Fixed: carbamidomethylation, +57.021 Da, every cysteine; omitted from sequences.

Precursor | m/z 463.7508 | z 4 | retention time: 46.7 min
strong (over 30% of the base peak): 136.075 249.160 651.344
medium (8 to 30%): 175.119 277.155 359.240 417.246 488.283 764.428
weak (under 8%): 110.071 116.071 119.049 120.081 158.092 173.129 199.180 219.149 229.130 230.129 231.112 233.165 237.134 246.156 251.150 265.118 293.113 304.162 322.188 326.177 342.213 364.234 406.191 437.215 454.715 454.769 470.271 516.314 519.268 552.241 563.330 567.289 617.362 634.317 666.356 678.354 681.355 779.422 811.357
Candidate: IIHVSEKDDPTTVIER (strong)
Mods: none
Elemental formula: C80H134N22O28
Mass error: +0.2 ppm
Intensity explained: 13%
Backbone bonds with an ion: 7 of 15
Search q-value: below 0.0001
Residues the ladder does not order: I1-H3, V4-D9, P10-T11
What each peak is: y3 at 417.25; y1 at 175.12; y4 at 516.31; y5 at 617.36; y2 at 304.16; b3 at 364.23; a2 at 199.18; b9²⁺ at 519.27; imm. H at 110.07; y1-NH3 at 158.09
Probable second peptide in the scan: YLYEIAR/2 at m/z 464.25, with y2 at 246.16; b2 at 277.16; y3 at 359.24; y4 at 488.28; y5 at 651.34; y6 at 764.43

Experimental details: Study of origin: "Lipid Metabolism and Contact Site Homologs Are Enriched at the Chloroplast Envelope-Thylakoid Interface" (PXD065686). Origin (species): Lathyrus oleraceus. The sample: material: chloroplast membrane fraction; extract: sucrose gradient membrane fraction, in-gel tryptic digest. enzyme=trypsin. Instrument | Orbitrap Eclipse.